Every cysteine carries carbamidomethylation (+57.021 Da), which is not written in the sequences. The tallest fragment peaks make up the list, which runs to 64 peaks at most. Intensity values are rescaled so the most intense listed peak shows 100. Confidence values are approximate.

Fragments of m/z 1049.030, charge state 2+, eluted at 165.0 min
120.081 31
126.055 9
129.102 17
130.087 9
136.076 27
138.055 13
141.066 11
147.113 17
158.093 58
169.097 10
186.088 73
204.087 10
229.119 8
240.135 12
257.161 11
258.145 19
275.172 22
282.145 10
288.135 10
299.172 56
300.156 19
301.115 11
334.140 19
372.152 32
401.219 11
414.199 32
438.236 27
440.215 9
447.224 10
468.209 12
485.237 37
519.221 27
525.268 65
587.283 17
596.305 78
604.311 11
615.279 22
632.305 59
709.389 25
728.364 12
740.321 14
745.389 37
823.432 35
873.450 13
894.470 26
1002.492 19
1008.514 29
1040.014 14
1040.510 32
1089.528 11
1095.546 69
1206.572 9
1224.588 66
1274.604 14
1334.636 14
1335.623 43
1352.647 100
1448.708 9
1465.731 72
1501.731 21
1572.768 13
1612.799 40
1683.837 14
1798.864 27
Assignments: 1352.647 y12; 596.305 y5; 186.088 b2; 1465.731 y13; 1095.546 y10; 1224.588 y11; 525.268 y4; 632.305 b6; 158.093 a2; 299.172 b3; 1335.623 y12-NH3; 1612.799 y14; 745.389 b7; 485.237 b5; 823.432 y7; 1040.510 prec-NH3++; 414.199 b4; 120.081 immonium F; 1008.514 y9; 1798.864 y16; 438.236 y3; 136.076 immonium Y; 894.470 y8; 709.389 y6; 275.172 y2; 615.279 b6-NH3; 1501.731 b14; 1002.492 b9; 334.140 DAF internal; 258.145 y2-NH3; 300.156 AID internal; 147.113 y1; 129.102 y1-H2O; 1040.014 prec-H2O++; 1274.604 b12; 1683.837 y15; 1334.636 y12-H2O; 873.450 b8; 1572.768 b15; 468.209 b5-NH3; 728.364 b7-NH3; 604.311 a6; 257.161 y2-H2O; 1089.528 b10; 447.224 IDAF internal; 282.145 b3-NH3; 1206.572 y11-H2O; 130.087 y1-NH3; 1448.708 y13-NH3; 229.119 ID internal
Sequence: NAIDAFIQESNANIASYQK - almost certain
Modifications: none
Share of listed intensity explained: 89%
Bond coverage: 17 of 18
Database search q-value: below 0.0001
Source protein: ATP synthase subunit d, mitochondrial (100101181, Q1HPP3)
Residues: 98-116
Order not shown by the fragments: N1-A2

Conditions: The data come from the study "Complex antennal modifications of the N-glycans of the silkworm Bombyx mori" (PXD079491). The material is from Bombyx mori. Silkworm proteins, HILIC-enriched and trypsin-digested in solution (or gel bands in-gel digested), run on an Ultimate 3000 nano-HPLC with PepMap precolumn and a Q Exactive HF by LC-MS/MS. Sample details: extract: HILIC glycopeptide enrichment, trypsin in-solution digest. Enzyme used for proteolysis: trypsin. Acquisition: HCD on Q Exactive HF.